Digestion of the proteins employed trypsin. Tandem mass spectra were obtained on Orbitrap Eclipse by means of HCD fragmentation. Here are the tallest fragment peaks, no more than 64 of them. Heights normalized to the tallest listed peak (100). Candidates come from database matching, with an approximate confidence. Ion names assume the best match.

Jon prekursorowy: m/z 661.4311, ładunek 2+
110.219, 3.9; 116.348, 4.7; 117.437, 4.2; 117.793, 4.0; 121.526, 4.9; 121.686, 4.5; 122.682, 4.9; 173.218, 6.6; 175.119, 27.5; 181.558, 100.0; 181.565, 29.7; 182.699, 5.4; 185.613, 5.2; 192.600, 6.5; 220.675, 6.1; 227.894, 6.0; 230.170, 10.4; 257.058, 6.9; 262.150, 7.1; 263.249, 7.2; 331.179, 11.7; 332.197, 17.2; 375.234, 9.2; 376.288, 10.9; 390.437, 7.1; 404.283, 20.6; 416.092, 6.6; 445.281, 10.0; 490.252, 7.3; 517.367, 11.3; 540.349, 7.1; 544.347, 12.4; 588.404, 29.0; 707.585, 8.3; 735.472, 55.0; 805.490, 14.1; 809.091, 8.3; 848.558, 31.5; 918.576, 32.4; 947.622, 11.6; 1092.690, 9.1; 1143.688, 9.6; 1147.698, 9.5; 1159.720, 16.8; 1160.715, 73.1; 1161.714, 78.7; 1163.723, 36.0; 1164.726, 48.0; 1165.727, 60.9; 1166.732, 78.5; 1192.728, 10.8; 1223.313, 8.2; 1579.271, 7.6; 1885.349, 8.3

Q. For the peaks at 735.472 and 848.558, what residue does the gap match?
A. Spacing 113.086 -> leucine or isoleucine (L/I), residue mass 113.084.

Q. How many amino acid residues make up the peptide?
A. 9 residues.

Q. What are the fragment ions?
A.
- 175.119: y1 +R
- 262.150: y2 +S
- 375.234: y3 +L
- 805.490: y7
- 918.576: y8 +L
- 404.283: b1 +[+304.2071]-V
- 517.367: b2 +L
- 588.404: b3 +A
- 735.472: b4 +F
- 848.558: b5 +L
- 947.622: b6 +V
- 376.288: a1
- 332.197: int LAF
- 445.281: int LAFL

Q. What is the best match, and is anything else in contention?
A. [+304.2071]-VLAFLVLSR
Confidence: 99%